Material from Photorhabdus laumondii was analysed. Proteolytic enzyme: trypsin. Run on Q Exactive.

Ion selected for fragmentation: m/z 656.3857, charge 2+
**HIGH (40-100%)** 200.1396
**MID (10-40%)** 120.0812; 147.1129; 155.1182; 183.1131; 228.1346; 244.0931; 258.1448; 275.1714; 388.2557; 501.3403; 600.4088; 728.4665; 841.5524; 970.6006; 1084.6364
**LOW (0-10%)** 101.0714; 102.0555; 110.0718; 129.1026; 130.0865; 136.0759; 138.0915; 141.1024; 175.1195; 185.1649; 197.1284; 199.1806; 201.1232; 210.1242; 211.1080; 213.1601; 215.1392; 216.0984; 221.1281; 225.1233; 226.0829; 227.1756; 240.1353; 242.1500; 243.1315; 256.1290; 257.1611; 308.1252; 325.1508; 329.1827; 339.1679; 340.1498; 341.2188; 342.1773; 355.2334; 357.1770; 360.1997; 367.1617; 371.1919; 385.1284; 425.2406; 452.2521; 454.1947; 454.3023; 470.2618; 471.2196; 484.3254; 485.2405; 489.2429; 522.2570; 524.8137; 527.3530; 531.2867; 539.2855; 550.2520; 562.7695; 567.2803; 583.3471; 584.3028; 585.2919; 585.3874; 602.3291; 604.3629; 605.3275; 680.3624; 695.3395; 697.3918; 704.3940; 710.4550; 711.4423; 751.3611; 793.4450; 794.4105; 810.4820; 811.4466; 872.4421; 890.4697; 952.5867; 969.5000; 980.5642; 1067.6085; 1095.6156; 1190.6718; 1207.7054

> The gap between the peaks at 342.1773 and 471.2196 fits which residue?
Between the peaks lies a gap of 129.0423, matching glutamate (E), for which the residue mass is 129.0426.

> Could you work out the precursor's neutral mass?
With 1.00728 as the proton mass, (m/z − 1.00728) × 2 = 1310.757 Da.

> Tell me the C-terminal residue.
Residue: lysine (K).

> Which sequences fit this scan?
NLNELQVLLQK, probability 0.99

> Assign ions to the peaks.
  147.1129 y1
  275.1714 y2
  388.2557 y3
  501.3403 y4
  600.4088 y5
  728.4665 y6
  841.5524 y7
  970.6006 y8
  1084.6364 y9
  228.1346 b2
  342.1773 b3
  471.2196 b4
  584.3028 b5
  129.1026 y1-H2O
  130.0865 y1-NH3
  257.1611 y2-H2O
  258.1448 y2-NH3
  711.4423 y6-NH3
  952.5867 y8-H2O
  1067.6085 y9-NH3
  210.1242 b2-H2O
  211.1080 b2-NH3
  325.1508 b3-NH3
  454.1947 b4-NH3
  567.2803 b5-NH3
  695.3395 b6-NH3
  794.4105 b7-NH3
  200.1396 a2
  185.1649 int VL-CO
  199.1806 int LL-CO
  213.1601 int VL
  215.1392 int EL-CO
  216.0984 int NE-CO
  225.1233 int EL-H2O
  226.0829 int NE-H2O
  227.1756 int LL
  242.1500 int LQ
  243.1315 int EL
  244.0931 int NE
  339.1679 int LNE-H2O
  341.2188 int LQV
  355.2334 int LLQ
  357.1770 int LNE
  371.1919 int ELQ
  454.3023 int LQVL
  470.2618 int LNEL
  485.2405 int NELQ
  101.0714 imm Q
  102.0555 imm E

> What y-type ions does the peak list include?
y1, y2, y3, y4, y5, y6, y7, y8 and y9.